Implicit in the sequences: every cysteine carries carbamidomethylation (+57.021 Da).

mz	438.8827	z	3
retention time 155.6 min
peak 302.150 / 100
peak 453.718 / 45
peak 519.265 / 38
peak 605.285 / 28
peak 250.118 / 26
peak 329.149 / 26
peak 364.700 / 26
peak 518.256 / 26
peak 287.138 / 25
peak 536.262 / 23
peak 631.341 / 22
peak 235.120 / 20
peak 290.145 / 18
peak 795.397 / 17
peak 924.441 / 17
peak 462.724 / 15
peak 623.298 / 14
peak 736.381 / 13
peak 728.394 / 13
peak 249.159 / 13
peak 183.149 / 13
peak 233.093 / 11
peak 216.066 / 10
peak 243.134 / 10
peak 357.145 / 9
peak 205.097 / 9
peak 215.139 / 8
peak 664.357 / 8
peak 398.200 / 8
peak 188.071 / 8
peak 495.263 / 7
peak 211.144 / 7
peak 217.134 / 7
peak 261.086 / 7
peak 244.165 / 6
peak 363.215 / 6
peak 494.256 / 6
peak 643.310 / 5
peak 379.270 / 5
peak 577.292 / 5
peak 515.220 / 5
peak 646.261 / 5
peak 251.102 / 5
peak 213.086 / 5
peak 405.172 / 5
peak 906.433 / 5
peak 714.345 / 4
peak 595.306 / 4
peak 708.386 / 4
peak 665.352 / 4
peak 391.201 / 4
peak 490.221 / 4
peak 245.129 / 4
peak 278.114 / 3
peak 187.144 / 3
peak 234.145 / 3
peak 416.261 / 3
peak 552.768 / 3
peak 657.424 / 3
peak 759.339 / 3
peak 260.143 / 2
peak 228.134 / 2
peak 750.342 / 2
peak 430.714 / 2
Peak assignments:
y1 +W: 205.097
y2 +P: 302.150
y4 +PH: 536.262
y5 +K: 664.357
y6 +M: 795.397
y6(2+): 398.200
y7 +E: 924.441
y7(2+): 462.724
y8(2+) +I: 519.265
b2 +NY: 278.114
b3 +I: 391.201
y7-18: 906.433
y7-18(2+): 453.718
b2-17: 261.086
a2: 250.118
IE-28 internal: 215.139
PH internal: 235.120
IE internal: 243.134
MK internal: 260.143
KPH internal: 363.215
MKPH internal: 494.256
Putative IDs: {"NYIEMKPHPW": 0.99}
Modified residues: none
Theoretical neutral mass: 1313.6227 Da
Error: +2.7 ppm
Intensity explained: 49%
Source protein: Growth factor receptor-bound protein 2 (GRB2, P62993)
Location: 51-60
Precursor neutral mass: 1313.626 Da
Order not fixed by the main ion series: N1-Y2, P7-H8

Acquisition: Sample: Homo sapiens. The sample: material: cell lysate tryptic digest; method: 1D RP UHPLC-MS/MS, 600 min gradient. The fragmentation method was HCD.